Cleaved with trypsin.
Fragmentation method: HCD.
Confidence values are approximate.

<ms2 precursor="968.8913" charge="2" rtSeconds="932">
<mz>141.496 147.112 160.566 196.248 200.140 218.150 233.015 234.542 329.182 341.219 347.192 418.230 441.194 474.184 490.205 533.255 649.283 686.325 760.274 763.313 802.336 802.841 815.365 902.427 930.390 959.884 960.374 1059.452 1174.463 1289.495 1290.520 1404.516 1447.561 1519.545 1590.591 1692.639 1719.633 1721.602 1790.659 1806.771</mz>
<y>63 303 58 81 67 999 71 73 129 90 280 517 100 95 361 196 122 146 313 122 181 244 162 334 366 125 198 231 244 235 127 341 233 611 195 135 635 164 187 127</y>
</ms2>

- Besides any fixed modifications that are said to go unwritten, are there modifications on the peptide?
  No modification to report.

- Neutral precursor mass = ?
  Neutral mass: 1935.768 Da; formula: (m/z − 1.00728) × 2.

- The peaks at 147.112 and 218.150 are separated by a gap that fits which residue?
  The gap comes to 71.038. The residue that fits is alanine (A), residue mass 71.037.

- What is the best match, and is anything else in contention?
  MSDRPVEDEDDDDAEAK
How sure: confident, 99%

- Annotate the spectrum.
  y1 at 147.112 | y2-H2O at 200.140 | y2 at 218.150 | y3-H2O at 329.182 | y3 at 347.192 | y4 at 418.230 | int(PVED) at 441.194 | b4 at 490.205 | y5 at 533.255 | b6 at 686.325 | b13++ at 760.274 | y7 at 763.313 | y14++ at 802.336 | y14++ isotope at 802.841 | b7 at 815.365 | b8 at 930.390 | precursor-H2O++ at 959.884 | precursor-NH3++ at 960.374 | b9 at 1059.452 | b10 at 1174.463 | b11 at 1289.495 | b12 at 1404.516 | y13 at 1447.561 | b13 at 1519.545 | b14 at 1590.591 | b15 at 1719.633 | b16 at 1790.659

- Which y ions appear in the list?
  y1, y2, y3, y4, y5, y7, y13 and y14.

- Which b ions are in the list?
  b4, b6, b7, b8, b9, b10, b11, b12, b13, b14, b15 and b16.